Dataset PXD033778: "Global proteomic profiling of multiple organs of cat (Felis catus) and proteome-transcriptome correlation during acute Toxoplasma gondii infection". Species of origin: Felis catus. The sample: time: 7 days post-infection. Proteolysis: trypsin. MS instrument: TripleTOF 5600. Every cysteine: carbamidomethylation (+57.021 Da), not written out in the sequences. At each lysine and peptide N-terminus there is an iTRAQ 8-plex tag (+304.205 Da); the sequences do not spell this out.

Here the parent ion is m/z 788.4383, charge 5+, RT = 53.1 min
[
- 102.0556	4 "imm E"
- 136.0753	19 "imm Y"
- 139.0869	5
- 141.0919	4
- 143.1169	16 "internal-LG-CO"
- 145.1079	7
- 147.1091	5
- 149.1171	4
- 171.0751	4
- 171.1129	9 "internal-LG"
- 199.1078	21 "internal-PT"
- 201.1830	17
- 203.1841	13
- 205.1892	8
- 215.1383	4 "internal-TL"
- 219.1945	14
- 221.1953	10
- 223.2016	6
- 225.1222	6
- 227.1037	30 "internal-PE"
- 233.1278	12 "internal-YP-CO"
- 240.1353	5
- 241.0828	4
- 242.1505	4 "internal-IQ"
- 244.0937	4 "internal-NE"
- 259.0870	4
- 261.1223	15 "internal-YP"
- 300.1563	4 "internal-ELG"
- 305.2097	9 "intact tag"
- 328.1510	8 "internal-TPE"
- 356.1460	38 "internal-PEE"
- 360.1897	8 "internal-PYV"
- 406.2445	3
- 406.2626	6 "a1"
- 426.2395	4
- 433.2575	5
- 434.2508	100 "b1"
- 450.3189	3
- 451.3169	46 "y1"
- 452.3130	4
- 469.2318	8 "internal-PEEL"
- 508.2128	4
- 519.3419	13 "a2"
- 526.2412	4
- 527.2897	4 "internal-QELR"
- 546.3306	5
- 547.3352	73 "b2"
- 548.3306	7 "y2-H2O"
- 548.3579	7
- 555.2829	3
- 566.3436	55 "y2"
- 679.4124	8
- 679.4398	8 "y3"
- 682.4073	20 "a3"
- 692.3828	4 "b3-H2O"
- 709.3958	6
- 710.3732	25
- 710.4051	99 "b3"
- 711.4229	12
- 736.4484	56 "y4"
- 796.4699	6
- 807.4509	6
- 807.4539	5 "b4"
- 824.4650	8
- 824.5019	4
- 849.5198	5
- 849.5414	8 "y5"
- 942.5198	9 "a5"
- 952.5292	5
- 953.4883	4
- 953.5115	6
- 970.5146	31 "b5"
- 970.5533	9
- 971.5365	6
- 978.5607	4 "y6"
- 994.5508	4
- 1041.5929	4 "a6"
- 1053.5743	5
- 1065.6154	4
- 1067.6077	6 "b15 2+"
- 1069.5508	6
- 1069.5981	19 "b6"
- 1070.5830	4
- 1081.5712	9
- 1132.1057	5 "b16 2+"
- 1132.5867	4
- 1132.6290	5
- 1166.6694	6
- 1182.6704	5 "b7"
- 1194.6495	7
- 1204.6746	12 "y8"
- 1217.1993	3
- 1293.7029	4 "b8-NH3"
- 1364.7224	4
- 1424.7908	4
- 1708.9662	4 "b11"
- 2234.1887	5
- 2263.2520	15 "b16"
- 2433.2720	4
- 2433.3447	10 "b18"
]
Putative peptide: EIYPYVIQELRPTLNELGISTPEELGLDK
Assignment confidence: 99%
Elemental formula: C165[13C]14H289N41[15N]2O55 | Precursor error: +0.0 ppm | Cleavages seen: 18 of 28 | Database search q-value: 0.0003 | Source protein: Cytochrome c oxidase subunit 5A, mitochondrial (COX5A, A0ABI7ZZN3) | Organism: Felis catus | Neutral mass: 3937.155 Da